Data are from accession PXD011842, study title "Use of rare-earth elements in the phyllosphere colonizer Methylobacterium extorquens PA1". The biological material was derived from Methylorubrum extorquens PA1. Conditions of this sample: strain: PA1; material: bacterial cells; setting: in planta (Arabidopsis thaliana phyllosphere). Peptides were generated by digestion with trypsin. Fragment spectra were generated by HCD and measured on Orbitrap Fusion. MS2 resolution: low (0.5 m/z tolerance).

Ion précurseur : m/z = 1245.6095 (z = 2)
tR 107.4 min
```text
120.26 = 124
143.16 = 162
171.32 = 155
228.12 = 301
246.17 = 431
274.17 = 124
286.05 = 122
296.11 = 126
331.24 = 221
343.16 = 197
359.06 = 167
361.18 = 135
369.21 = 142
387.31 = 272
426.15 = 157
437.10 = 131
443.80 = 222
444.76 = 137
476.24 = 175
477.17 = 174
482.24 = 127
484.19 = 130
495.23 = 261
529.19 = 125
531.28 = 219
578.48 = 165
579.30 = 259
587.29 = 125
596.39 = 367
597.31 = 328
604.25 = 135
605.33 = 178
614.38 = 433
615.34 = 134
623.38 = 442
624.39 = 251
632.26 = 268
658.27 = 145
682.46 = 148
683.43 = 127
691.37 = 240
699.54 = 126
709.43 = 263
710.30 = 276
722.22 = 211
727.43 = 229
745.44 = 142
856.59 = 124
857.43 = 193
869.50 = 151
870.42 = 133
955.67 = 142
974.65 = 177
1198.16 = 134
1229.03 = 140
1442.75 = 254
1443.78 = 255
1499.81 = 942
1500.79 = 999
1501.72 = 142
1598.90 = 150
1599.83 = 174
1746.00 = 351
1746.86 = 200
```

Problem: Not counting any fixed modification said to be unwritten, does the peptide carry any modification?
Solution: None to report.

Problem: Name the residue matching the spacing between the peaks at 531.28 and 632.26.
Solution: The gap is 100.98, which matches threonine (T), residue mass 101.05.

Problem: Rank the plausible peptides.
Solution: STGIGDTIFVGPEAEFFVFDDVK (99%)

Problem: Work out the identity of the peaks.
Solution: 1500.79 -> y13 iso1, 1499.81 -> y13, 623.38 -> y5, 614.38 -> b7-H2O, 246.17 -> b3 or y2, 1746.00 -> y15, 228.12 -> b3-H2O, 632.26 -> b7, 1443.78 -> y12 iso1, 1442.75 -> y12, 727.43 -> b8-H2O, 331.24 -> a4, 531.28 -> b6, 1746.86 -> y15 iso1, 343.16 -> y3-H2O, 605.33 -> y5-H2O, 476.24 -> y4, 1599.83 -> y14 iso1, 869.50 -> y7, 1598.90 -> y14, 745.44 -> b8, 361.18 -> y3, 615.34 -> b7-H2O iso1, 120.26 -> F immonium

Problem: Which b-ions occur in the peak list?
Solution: b6, b7 and b8.